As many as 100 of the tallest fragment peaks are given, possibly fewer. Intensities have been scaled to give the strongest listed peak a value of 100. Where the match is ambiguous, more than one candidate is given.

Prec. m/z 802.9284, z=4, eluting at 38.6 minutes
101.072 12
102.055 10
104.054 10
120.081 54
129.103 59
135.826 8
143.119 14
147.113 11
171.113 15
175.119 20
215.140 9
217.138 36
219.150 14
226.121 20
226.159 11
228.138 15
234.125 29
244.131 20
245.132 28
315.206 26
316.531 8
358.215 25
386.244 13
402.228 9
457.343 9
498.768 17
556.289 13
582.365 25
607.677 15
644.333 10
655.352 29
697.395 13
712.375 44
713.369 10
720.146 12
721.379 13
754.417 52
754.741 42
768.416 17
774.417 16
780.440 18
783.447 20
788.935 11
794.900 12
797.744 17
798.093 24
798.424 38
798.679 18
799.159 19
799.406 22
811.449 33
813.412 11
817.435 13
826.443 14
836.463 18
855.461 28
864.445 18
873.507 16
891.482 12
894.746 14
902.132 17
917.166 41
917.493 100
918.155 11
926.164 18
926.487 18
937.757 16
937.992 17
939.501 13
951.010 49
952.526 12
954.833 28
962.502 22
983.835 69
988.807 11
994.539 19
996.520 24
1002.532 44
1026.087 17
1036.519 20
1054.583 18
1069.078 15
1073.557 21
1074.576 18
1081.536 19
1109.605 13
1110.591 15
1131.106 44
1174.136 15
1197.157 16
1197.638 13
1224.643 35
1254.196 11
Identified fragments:
m/z 147.113: y1 +K
m/z 315.206: y3 +PA
m/z 386.244: y4 +A
m/z 582.365: y6 +PV
m/z 697.395: y7 +D
m/z 768.416: y8 +A
m/z 855.461: y9 +S
m/z 1002.532: y10 +F
m/z 1073.557: y11 +A
m/z 721.379: y15^2+
m/z 556.289: b5
m/z 655.352: b6 +V
m/z 712.375: b7 +G
m/z 811.449: b8 +V
m/z 939.501: b9 +Q
m/z 996.520: b10 +G
m/z 498.768: b10^2+
m/z 1109.605: b11 +L
m/z 1224.643: b12 +D
m/z 129.103: y1-H2O
m/z 783.447: a8
m/z 798.424: prec-H2O^4+
m/z 798.679: prec-NH3^4+
m/z 358.215: internal PFL
m/z 101.072: immonium Q
m/z 102.055: immonium E
m/z 120.081: immonium F
Sequences that fit: {"RAAQEVGVQGLDPFLEGPTAVAFSADPVAPAK": "very strong"}
Mods: none
Molecular formula: C144H226N38O45
Calculated monoisotopic mass: 3207.6564 Da
Precursor mass error: +8.7 ppm
Species: Acididesulfobacillus acetoxydans
Order not shown by the fragments: R1-E5, P13-G17, P18-V21, P27-V28, P30-A31

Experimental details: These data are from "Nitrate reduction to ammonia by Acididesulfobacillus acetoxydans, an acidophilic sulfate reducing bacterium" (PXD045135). Sample organism: Acididesulfobacillus acetoxydans. Conditions of this sample: strain: DSM 29876; material: cells; medium: anoxic basal medium with glycerol and yeast extract; time: mid-exponential phase; treatment: nitrate as electron acceptor (20 mM nitrate). Digested with trypsin. The mass spectrometer used was Orbitrap Exploris 480, with HCD as the fragmentation method.